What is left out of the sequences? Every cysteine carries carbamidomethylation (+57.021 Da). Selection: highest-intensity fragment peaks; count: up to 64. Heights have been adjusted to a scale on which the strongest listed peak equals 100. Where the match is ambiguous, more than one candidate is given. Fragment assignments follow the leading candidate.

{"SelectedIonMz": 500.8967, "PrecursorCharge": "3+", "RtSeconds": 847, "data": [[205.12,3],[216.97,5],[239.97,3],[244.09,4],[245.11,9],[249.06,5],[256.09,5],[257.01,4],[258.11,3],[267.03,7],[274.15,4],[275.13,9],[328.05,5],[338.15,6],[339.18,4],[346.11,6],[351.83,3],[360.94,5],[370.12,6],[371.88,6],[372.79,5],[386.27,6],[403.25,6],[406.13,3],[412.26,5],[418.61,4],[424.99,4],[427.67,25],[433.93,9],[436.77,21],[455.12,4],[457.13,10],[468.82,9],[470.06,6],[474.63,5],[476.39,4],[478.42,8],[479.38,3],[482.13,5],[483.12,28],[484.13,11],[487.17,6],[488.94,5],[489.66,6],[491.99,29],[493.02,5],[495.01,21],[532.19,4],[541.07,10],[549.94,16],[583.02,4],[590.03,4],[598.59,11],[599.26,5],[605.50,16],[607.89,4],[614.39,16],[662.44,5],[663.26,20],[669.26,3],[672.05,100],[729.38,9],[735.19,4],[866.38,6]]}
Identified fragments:
274.15 → b3
275.13 → y2
412.26 → y3
433.93 → y7²⁺
495.01 → precursor-H2O³⁺
549.94 → y9²⁺
614.39 → y10²⁺
672.05 → y11²⁺
729.38 → y6
866.38 → y7
Peptide candidates:
- GTDETMHTSEHKK 99%
Modified residues: none
Elemental formula: C60H97N19O24S
Monoisotopic mass: 1499.6675 Da
Error: +0.5 ppm
Intensity explained: 33%
Protein's organism: Bacillus subtilis
Residues whose order the peaks leave open: G1-T2, T5-M6, T8-E10

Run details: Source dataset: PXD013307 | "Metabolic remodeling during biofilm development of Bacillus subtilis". The sample originates from Bacillus subtilis subsp. subtilis NCIB 3610 = ATCC 6051 = DSM 10. Recorded for this sample: strain: NCIB 3610; material: pellicle biofilm cells; time: 28 h. Cleavage enzyme: trypsin. Fragmentation used: HCD. Fragment tolerance: 0.5 m/z.